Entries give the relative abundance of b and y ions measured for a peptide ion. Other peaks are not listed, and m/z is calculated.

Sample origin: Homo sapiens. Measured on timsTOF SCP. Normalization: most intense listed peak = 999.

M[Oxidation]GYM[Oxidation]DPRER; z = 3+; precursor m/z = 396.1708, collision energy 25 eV
279.161 999 y4^2
304.162 110 y2
368.127 250 b3
460.263 279 y3
491.724 315 y7^2
515.163 258 b4
520.235 358 y8^2
557.315 195 y4
630.190 216 b5

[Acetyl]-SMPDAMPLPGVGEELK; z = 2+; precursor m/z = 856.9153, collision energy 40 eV
389.239 203 y3
473.170 993 b4
518.282 215 y4
544.207 999 b5
575.304 200 y5
675.248 412 b6
731.393 251 y7
828.446 799 y8
941.530 227 y9
1038.583 245 y10
1169.623 121 y11

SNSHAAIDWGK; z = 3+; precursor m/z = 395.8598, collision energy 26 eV
204.134 952 y2
390.214 999 y3
426.173 443 b4
449.233 160 y8^2
492.749 591 y9^2
497.210 367 b5
505.241 384 y4
549.770 798 y10^2
568.247 526 b6
618.325 331 y5
681.331 839 b7
689.362 479 y6
760.399 396 y7
796.358 438 b8

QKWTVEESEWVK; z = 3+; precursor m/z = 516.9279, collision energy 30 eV
246.181 759 y2
453.714 94 y7^2
544.288 770 b4
648.335 999 y5
777.378 864 y6
906.420 593 y7

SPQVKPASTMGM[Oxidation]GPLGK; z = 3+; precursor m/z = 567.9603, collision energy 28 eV
309.668 336 y6^2
313.151 260 b3
317.218 277 y3
338.178 34 y7^2
354.706 426 b7^2
398.222 291 b8^2
403.699 387 y8^2
412.219 598 b4
414.271 262 y4
448.745 341 b9^2
454.222 432 y9^2
471.293 779 y5
497.738 291 y10^2
514.266 319 b10^2
540.314 240 b5
542.776 175 b11^2
581.783 90 y12^2
616.294 299 b12^2
618.328 640 y6
637.367 231 b6
644.805 172 b13^2
645.831 268 y13^2
675.349 999 y7
693.331 150 b14^2
695.365 488 y14^2
708.404 344 b7
749.873 604 b15^2
759.394 347 y15^2
795.436 288 b8
806.390 601 y8
807.921 195 y16^2
896.484 299 b9
907.438 119 y9
994.470 192 y10
1027.524 68 b10
1065.507 124 y11
1162.559 169 y12
1288.602 296 b13

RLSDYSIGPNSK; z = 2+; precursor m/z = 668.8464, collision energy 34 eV
348.188 954 y3
445.241 990 y4
472.251 881 b4
502.262 999 y5
615.346 245 y6
635.315 763 b5
702.378 726 y7
722.347 836 b6
835.431 500 b7
865.441 500 y8
892.452 844 b8
1067.500 654 y10
1103.548 708 b10

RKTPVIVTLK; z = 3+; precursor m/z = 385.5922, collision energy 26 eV
260.197 412 y2
285.203 391 b2
348.232 155 b6^2
361.245 999 y3
385.263 618 y7^2
386.251 860 b3
397.766 93 b7^2
460.313 664 y4
483.304 345 b4
573.397 556 y5
582.372 829 b5
672.465 505 y6
695.456 366 b6
769.518 530 y7
794.525 402 b7
870.566 237 y8

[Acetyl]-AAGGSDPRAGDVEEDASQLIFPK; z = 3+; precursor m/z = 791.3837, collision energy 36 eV
244.166 634 y2
299.135 774 b4
391.234 524 y3
501.194 487 b6
504.318 597 y4
574.303 566 y10^2
617.402 670 y5
735.311 658 b15^2
745.461 299 y6
754.348 597 b8
770.829 335 b16^2
814.345 627 b17^2
825.385 420 b9
832.493 530 y7
878.374 195 b18^2
903.530 250 y8
934.917 999 b19^2
936.479 695 y17^2
993.992 566 y18^2
997.433 500 b11
1018.557 591 y9
1037.508 378 y19^2
1066.019 548 y20^2
1094.529 396 y21^2
1096.502 268 b12
1147.599 420 y10
1469.614 165 b15

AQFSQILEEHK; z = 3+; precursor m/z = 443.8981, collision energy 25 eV
413.214 578 y3
542.257 632 y4
562.262 403 b5
565.796 999 y9^2
655.341 319 y5
768.425 247 y6
983.516 307 y8

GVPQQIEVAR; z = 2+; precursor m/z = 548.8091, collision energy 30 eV
246.156 578 y2
345.224 525 y3
474.267 815 y4
510.267 209 b5
587.351 842 y5
715.410 999 y6
752.394 76 b7
843.468 594 y7
940.521 490 y8

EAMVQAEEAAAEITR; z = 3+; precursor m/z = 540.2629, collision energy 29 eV
276.167 999 y2
389.251 444 y3
431.196 474 b4
495.249 762 y9^2
518.293 733 y4
559.254 518 b5
589.330 599 y5
630.292 666 b6
644.331 392 y12^2
660.367 799 y6
731.405 947 y7
759.334 888 b7
860.447 659 y8
888.377 681 b8
959.414 400 b9
1060.527 481 y10